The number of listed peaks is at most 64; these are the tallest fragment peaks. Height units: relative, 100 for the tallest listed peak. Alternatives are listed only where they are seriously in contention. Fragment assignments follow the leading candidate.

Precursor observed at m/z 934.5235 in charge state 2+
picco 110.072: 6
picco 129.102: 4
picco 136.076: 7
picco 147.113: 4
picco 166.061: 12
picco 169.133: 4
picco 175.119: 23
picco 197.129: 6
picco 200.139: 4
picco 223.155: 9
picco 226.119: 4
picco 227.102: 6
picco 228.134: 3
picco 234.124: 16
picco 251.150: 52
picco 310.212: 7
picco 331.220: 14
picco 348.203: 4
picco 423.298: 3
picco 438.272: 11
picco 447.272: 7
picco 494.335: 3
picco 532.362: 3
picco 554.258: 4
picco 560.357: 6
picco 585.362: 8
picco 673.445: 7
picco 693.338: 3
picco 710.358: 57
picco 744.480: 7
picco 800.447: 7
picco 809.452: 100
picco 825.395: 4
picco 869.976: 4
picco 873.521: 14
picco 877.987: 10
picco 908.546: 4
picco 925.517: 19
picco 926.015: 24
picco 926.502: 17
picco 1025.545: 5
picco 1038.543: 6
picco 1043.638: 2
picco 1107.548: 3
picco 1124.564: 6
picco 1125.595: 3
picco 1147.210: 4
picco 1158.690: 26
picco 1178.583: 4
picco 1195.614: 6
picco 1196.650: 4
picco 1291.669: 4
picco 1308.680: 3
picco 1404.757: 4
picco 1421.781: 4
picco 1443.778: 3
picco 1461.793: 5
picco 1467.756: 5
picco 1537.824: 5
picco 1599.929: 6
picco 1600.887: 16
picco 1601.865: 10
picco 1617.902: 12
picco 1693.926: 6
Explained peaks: y_1 175.119 | y_2 331.220 | y_5 710.358 | y_6 825.395 | y_9 1124.564 | y_10 1195.614 | y_11 1308.680 | y_12 1421.781 | y_14 1617.902 | y_14^2 809.452 | y_15^2 877.987 | b_2 251.150 | b_3 348.203 | b_4 447.272 | b_5 560.357 | b_6 673.445 | b_7 744.480 | b_11 1158.690 | b_14 1537.824 | b_15 1693.926 | y_5-NH3 693.338 | y_9-NH3 1107.548 | y_10-NH3 1178.583 | y_11-NH3 1291.669 | y_12-NH3 1404.757 | y_14-NH3 1600.887 | y_14-H2O^2 800.447 | a_2 223.155 | a_5 532.362 | prec-H2O^2 925.517 | prec-NH3^2 926.015 | int(PV-CO) 169.133 | int(PV) 197.129 | int(PVI) 310.212 | int(PVIL) 423.298 | int(PVILA) 494.335 | Imm-H 110.072 | Imm-Y 136.076
Proposed peptides:
1. LHPVILASIVDSYERR: 99%
Precursor mass error: +0.5 ppm; Matched intensity: 74%; Bonds covered: 11 of 15; Protein's organism: Homo sapiens; Stretches of unproven order: S8-V10, S12-E14

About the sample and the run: Sample source (organism): Homo sapiens. The peptides result from digestion with trypsin. Fragmentation | HCD.